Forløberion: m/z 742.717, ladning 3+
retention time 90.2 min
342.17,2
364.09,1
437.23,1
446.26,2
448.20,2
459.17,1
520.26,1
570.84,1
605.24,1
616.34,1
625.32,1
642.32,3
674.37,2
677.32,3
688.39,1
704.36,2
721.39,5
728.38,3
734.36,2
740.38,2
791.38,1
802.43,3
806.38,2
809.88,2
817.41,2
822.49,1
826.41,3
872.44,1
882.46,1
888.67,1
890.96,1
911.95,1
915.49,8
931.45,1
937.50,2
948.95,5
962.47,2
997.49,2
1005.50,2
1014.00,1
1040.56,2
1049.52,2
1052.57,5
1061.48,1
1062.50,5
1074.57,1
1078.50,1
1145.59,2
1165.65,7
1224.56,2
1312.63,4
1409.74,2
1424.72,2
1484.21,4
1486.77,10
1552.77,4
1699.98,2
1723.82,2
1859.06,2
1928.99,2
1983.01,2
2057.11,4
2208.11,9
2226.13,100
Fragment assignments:
446.26 → y(4)
674.37 → y(6)
802.43 → y(7)
1052.57 → y(9)
1165.65 → y(10)
1409.74 → y(12)
1014.00 → y(17)(2+)
1049.52 → y(18)(2+)
817.41 → b(7)
1061.48 → b(9)
1424.72 → b(12)
1552.77 → b(13)
890.96 → b(15)(2+)
1005.50 → y(17)-NH3(2+)
882.46 → b(8)-CH4SO
2226.13 → p
Candidate peptides:
  KAM(+15.99)EVEIEDLHLQIDDIAK | probable
Calculated mass: 2225.1249 Da
Explained intensity: 54%
Cleavages seen: 8 of 18
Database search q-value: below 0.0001
Species: Homo sapiens

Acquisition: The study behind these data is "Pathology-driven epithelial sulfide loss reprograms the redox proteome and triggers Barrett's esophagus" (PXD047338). Sample from Homo sapiens. The protein sample was treated with trypsin for digestion. The experiment used timsTOF Pro 2 as its mass spectrometer.